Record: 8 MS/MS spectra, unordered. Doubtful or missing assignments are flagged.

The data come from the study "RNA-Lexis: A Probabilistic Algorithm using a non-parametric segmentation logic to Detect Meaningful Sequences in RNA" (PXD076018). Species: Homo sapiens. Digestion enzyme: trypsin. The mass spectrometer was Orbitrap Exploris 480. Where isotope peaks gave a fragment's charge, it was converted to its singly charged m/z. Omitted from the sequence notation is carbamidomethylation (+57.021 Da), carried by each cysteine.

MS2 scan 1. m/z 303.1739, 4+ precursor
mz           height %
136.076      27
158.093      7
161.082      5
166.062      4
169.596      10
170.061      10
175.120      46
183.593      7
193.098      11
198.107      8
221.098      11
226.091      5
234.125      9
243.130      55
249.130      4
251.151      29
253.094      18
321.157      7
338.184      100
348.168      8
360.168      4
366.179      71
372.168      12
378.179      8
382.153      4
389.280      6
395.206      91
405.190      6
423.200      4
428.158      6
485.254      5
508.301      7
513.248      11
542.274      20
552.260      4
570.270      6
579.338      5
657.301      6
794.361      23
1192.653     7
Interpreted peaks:
- b3-NH3, 395.21
- b3-NH3++, 198.11
- b2++, 158.09
Hits:
- WKPGSLASHVK	0.40
- WKKNTLTYR	0.05
More than one sequence is compatible with the scan.

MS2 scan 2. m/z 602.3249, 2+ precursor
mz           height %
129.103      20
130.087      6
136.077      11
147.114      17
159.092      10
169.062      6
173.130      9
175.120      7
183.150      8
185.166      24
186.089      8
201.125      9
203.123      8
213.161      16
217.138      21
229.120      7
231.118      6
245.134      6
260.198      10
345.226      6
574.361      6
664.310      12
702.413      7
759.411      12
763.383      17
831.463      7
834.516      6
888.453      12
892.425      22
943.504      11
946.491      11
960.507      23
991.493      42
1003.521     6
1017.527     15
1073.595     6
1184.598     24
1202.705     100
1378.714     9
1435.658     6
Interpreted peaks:
- y8, 991.49
- a2, 185.17
- y7, 892.43
- y6, 763.38
- b2, 213.16
- y5, 664.31
- y1, 175.12
Hits:
- VIVEVCEVTR	0.99
Calculated monoisotopic mass: 1202.6329 Da; Precursor mass error: +1.9 ppm; Stretches of unproven order: V1-I2, C6-T9

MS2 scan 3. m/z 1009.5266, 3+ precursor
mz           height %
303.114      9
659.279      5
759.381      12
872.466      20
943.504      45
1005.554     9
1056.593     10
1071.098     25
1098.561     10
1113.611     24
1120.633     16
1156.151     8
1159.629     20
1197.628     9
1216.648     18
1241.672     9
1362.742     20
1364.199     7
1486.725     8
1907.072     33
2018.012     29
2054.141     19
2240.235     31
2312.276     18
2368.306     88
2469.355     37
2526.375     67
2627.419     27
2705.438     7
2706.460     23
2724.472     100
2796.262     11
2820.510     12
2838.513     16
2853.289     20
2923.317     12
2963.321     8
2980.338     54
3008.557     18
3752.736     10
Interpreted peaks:
- y29, 2724.47
- y25, 2368.31
- y27, 2526.38
- y26, 2469.36
- y20, 1907.07
- y23, 2240.24
- y28, 2627.42
- y22++, 1071.10
- y29-H2O, 2706.46
- y29++, 1362.74
- y12, 1159.63
- y21, 2054.14
- y13, 1216.65
- y23++, 1120.63
- y30, 2838.51
- y30-H2O, 2820.51
- b3, 303.11
- y10, 1005.55
- y24++, 1156.15
- b7, 659.28
Hits:
- GMNPTGTGAVSFPRPGGLLGPGPGPGPTLNPR	0.90
Calculated monoisotopic mass: 3025.5556 Da; Precursor mass error: +0.8 ppm; Stretches of unproven order: G1-M2, P13-L19, P21-G22, P23-R32

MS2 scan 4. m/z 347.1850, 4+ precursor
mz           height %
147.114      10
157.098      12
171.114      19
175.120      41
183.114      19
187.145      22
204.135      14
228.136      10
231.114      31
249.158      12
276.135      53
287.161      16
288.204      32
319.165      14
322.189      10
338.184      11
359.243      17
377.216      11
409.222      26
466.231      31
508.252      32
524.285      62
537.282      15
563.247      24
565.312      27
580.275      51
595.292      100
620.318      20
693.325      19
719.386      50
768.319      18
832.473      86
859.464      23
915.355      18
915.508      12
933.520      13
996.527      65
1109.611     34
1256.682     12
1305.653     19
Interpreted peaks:
- y8, 996.53
- y1, 175.12
- y9, 1109.61
- y7, 859.46
- y7+++, 287.16
- y10, 1256.68
Hits:
- EFLHAQEEVKR	0.98
Calculated monoisotopic mass: 1384.7099 Da; Precursor mass error: +0.7 ppm; Stretches of unproven order: A5-K10

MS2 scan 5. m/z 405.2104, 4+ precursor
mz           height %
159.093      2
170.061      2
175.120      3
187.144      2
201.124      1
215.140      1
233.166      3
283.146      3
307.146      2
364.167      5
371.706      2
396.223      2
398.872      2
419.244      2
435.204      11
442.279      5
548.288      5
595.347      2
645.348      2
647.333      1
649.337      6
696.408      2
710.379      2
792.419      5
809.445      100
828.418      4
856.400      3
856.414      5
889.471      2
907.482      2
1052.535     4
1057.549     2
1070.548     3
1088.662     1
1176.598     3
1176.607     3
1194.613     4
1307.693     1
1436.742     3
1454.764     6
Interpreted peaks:
- y4, 435.20
- y6, 649.34
- y13, 1454.76
- y3, 364.17
- y5, 548.29
- b7, 856.41
- y11, 1194.61
- b9-H2O, 1052.54
- a7, 828.42
- a2, 283.15
- b9, 1070.55
- y11-H2O, 1176.60
- y13-H2O, 1436.74
- y10, 1057.55
- y12-H2O++, 645.35
- y2, 307.15
- y11+++, 398.87
- y12, 1307.69
Hits:
- YFLHTGHLTIAGCK	0.99
Calculated monoisotopic mass: 1616.8133 Da; Precursor mass error: -0.5 ppm; Stretches of unproven order: T5-H7, C13-K14

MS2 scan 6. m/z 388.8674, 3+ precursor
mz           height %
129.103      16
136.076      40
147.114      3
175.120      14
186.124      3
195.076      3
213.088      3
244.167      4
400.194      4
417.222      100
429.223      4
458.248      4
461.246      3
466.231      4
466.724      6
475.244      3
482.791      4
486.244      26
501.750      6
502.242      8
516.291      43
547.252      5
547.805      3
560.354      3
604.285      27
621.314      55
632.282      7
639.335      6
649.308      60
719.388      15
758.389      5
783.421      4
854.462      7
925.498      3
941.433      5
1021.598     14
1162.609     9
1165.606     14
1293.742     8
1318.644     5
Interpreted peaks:
- y4, 417.22
- b6, 649.31
- a6, 621.31
- y5, 516.29
- imm Y, 136.08
- b5, 486.24
- y1, 175.12
- b6-NH3, 632.28
- a5, 458.25
- y4-NH3, 400.19
- b4, 429.22
Hits:
- SRGQGYVGGQR	0.99
Calculated monoisotopic mass: 1163.5796 Da; Precursor mass error: +0.7 ppm; Stretches of unproven order: S1-Q4, G8-Q10

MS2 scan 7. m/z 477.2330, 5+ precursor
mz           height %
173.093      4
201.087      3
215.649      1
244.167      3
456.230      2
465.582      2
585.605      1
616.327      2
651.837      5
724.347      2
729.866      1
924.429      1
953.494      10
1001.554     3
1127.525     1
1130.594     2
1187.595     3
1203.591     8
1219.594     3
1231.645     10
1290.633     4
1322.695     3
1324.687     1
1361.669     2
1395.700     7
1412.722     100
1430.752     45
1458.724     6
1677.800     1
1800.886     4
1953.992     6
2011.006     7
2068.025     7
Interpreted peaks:
- y22, 2011.01
- y23, 2068.03
- y15, 1458.72
- y21, 1953.99
- y13, 1290.63
- a2, 173.09
- y12, 1219.59
- b2, 201.09
- y14, 1361.67
- y15++, 729.87
- b12, 924.43
Hits:
- AEGGGGGGRPGAPAAGDGKTEQKGGDK	0.90
Calculated monoisotopic mass: 2381.1320 Da; Precursor mass error: -1.4 ppm; Stretches of unproven order: A1-E2, G7-A12, G16-K27

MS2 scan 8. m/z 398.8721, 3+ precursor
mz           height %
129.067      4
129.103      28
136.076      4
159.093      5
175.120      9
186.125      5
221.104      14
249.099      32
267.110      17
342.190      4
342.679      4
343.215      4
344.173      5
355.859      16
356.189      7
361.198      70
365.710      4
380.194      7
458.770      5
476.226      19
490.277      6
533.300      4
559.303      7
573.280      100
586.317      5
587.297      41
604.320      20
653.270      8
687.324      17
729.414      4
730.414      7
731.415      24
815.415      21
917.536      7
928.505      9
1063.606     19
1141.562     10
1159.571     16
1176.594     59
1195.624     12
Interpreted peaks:
- y4, 573.28
- y2, 361.20
- b2-H2O, 249.10
- y6, 815.42
- b5-H2O, 604.32
- y3, 476.23
- y5, 687.32
- b2, 267.11
- y8+++, 355.86
- y7, 928.51
- y1, 175.12
- b3, 380.19
- b4-H2O, 490.28
- imm W, 159.09
- y2-NH3, 344.17
Hits:
- EHIKNPDWR	0.99
Calculated monoisotopic mass: 1193.5942 Da; Precursor mass error: +0.3 ppm; Stretches of unproven order: none